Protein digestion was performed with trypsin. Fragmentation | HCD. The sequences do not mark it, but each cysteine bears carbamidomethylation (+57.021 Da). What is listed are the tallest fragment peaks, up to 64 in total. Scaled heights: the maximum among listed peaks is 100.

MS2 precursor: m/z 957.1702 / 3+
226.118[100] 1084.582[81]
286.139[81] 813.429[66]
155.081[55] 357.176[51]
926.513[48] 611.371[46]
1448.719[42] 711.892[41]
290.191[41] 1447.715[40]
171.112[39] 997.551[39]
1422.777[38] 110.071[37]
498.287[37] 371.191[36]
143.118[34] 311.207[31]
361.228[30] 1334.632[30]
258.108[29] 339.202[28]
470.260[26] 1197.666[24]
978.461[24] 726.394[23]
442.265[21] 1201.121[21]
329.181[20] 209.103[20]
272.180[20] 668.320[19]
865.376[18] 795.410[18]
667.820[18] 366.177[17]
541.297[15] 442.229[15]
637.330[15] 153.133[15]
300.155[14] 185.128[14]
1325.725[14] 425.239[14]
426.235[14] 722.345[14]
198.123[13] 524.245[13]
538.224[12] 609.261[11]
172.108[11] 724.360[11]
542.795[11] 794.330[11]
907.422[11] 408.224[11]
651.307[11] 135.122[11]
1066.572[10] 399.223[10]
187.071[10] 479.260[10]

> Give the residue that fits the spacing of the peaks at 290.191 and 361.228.
The peaks are 71.037 apart, matching alanine (A) with residue mass 71.037.

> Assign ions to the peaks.
153.133 [y1 +K[Label:13C(6)]], 290.191 [y2 +H], 361.228 [y3 +A], 498.287 [y4 +H], 611.371 [y5 +L], 726.394 [y6 +D], 813.429 [y7 +S], 926.513 [y8 +L], 997.551 [y9 +A], 1084.582 [y10 +S], 542.795 [y10++], 1197.666 [y11 +L], 1325.725 [y13 +GA], 1422.777 [y14 +P], 711.892 [y14++], 171.112 [b2 +VA], 286.139 [b3 +D], 357.176 [b4 +A], 470.260 [b5 +L], 541.297 [b6 +A], 1334.632 [b14], 667.820 [b14++], 1447.715 [b15 +L], 724.360 [b15++], 135.122 [y1-H2O], 272.180 [y2-H2O], 1066.572 [y10-H2O], 637.330 [b7-H2O], 143.118 [a2], 329.181 [a4], 442.265 [a5], 155.081 [internal-PG], 185.128 [internal-AL], 187.071 [internal-AD], 209.103 [internal-HA], 226.118 [internal-PGA], 258.108 [internal-ADA], 300.155 [internal-DAL], 339.202 [internal-LPGA], 366.177 [internal-HLD], 371.191 [internal-ADAL], 426.235 [internal-PGALS], 110.071 [imm H], 668.320 [b14++ iso1], 1448.719 [b15 iso1]

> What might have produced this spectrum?
VADALANAAGHLDDLPGALSALSDLHAHK[Label:13C(6)] [99%]